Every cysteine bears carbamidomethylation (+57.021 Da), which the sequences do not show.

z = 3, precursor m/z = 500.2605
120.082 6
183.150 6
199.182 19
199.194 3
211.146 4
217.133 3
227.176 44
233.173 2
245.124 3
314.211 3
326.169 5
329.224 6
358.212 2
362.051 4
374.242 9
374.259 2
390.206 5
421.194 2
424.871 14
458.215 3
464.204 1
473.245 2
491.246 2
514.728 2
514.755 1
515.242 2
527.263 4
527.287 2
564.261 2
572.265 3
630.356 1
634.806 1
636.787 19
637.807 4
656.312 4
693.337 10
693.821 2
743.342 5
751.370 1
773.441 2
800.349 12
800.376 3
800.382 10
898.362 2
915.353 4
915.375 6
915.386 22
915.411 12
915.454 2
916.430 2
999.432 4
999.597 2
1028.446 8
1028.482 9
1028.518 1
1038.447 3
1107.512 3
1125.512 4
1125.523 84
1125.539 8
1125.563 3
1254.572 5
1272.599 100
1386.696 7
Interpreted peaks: 120.08 is immonium F | 183.15 is int. PI-CO | 199.18 is a2 | 211.15 is int. PI | 227.18 is b2 | 326.17 is int. PID | 358.21 is int. LFP | 374.24 is b3 | 390.21 is y3 | 424.87 is y11+++ | 527.26 is y4 | 656.31 is y5 | 693.34 is y12++ | 743.34 is y6 | 800.38 is y7 | 898.36 is y8-NH3 | 915.39 is y8 | 1028.48 is y9 | 1107.51 is y10-H2O | 1125.52 is y10 | 1254.57 is y11-H2O | 1272.60 is y11
Leading candidate: ILFPIDGSEHSQR (0.99)
Chemical formula: C66H103N19O21; Protein match: Universal stress protein (D915_004563, A0A4E0RE35); Position in protein: 5-17; Protein's organism: Fasciola hepatica; Observed mass: 1497.760 Da

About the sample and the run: Derived from Fasciola hepatica. The sample: material: extracellular vesicles from excretory-secretory products; time: adult stage, 5 h culture; extract: gravity flow dialysis isolation. Enzymatic digestion was performed using trypsin.